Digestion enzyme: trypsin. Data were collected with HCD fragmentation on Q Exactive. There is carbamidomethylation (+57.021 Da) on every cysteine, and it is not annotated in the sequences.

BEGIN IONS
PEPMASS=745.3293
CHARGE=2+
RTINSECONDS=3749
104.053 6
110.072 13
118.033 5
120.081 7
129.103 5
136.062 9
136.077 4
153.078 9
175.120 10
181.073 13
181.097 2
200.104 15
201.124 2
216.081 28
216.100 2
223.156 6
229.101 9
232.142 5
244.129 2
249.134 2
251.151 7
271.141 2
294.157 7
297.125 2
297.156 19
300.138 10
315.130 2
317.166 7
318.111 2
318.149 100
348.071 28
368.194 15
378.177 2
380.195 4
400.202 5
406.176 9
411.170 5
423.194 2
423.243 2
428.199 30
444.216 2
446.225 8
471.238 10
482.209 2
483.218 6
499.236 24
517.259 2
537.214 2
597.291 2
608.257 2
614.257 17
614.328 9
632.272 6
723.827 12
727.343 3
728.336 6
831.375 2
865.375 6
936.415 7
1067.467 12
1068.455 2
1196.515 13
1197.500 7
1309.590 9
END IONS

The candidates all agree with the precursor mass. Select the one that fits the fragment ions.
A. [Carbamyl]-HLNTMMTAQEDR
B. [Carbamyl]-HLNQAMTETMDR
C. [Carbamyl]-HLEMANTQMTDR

C - [Carbamyl]-HLEMANTQMTDR.

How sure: good, 90%
Explained peaks: 104.053 immonium M, 110.072 immonium H, 153.078 a1+, 175.120 y1+, 181.073 b1+, 294.157 b2+, 423.194 b3+, 632.272 y5-H2O+, 865.375 y7+, 936.415 y8+, 1067.467 y9+, 1196.515 y10+, 1309.590 y11+